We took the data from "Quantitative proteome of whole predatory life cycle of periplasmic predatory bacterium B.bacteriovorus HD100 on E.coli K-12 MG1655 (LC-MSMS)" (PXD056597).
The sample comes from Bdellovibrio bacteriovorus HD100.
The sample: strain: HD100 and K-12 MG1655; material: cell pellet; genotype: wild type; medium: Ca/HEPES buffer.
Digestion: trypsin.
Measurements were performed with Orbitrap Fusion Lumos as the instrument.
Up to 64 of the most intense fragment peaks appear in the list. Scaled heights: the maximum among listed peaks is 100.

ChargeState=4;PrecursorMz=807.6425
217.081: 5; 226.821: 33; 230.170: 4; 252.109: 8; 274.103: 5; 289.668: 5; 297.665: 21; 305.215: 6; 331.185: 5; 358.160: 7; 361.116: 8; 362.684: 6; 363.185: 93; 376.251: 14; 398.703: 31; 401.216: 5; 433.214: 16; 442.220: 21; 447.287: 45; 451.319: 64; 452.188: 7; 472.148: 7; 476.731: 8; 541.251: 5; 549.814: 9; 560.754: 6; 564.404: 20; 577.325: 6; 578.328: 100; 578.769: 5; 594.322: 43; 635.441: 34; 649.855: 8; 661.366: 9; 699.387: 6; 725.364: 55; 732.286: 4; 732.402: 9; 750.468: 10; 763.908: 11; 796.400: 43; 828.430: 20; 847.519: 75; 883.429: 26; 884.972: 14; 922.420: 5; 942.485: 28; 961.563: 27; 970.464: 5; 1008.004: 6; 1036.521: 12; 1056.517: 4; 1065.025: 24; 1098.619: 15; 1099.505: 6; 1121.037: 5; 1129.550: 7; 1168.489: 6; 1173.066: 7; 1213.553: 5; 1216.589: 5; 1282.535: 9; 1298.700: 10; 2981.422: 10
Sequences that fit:
- [+304.2071]-AAM[+15.9949]MASSEGGMDIEEVAEHNPDAIK[+304.2071] | low
- [+304.2071]-AAMM[+15.9949]ASSEGGMDIEEVAEHNPDAIK[+304.2071] | low
Localization is not certain.
Observed mass: 3226.541 Da
Marked peaks, taking the likeliest candidate: 217.081 internal SE; 252.109 internal HN; 274.103 internal SEG; 305.215 tag ion; 358.160 internal DIE; 361.116 internal GGMD; 376.251 b1; 447.287 b2; 451.319 y1; 452.188 internal AEHN; 549.814 y7++; 564.404 y2; 594.322 b3; 635.441 y3; 649.855 y9++; 661.366 b4-CH4SO; 699.387 y10++; 725.364 b4; 732.402 b5-CH4SO; 750.468 y4; 763.908 y11++; 796.400 b5; 828.430 y12++; 847.519 y5; 883.429 b6; 884.972 y13++; 942.485 y14++; 961.563 y6; 970.464 b7; 1008.004 y15++; 1036.521 y16++; 1056.517 y17-NH3++; 1065.025 y17++; 1098.619 y7; 1099.505 b8; 1121.037 y18-NH3++; 1129.550 y18++; 1173.066 y19++; 1213.553 b10; 1216.589 y20++; 1298.700 y9